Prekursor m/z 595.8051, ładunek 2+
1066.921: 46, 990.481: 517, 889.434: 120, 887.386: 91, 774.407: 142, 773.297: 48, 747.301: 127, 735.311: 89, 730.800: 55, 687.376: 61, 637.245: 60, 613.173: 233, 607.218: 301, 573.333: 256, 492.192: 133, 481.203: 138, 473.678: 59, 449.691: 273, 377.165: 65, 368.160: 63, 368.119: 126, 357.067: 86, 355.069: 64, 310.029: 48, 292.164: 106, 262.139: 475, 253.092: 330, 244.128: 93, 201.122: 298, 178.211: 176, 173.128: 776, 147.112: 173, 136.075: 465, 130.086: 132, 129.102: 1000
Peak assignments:
  573.333 y5+
  687.376 y6+
  774.407 y7+
  889.434 y8+
  990.481 y9+
  201.122 b2+
  173.128 a2+
What it could be:
  TVTDSNPLTSR: 0.99
Mods: none
Molecular formula: C48H83N15O20
Precursor error: +1.5 ppm
Intensity explained: 30%
Bond coverage: 5 of 10
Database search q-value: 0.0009
Residues whose order the peaks leave open: T1-V2, P7-R11

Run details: The sample comes from Mycolicibacterium smegmatis. Sample details: material: cells; genotype: CarD-FLAG; treatment: anhydrotetracycline induction; dose: 1 ng/mL anhydrotetracycline; time: stationary phase (24 h); medium: Middlebrook 7H9 with 0.2% glycerol and 0.05% Tween 80; extract: anti-FLAG immunoprecipitation eluate. Digested with trypsin. Precursors were fragmented using HCD; instrument: Orbitrap Fusion Lumos.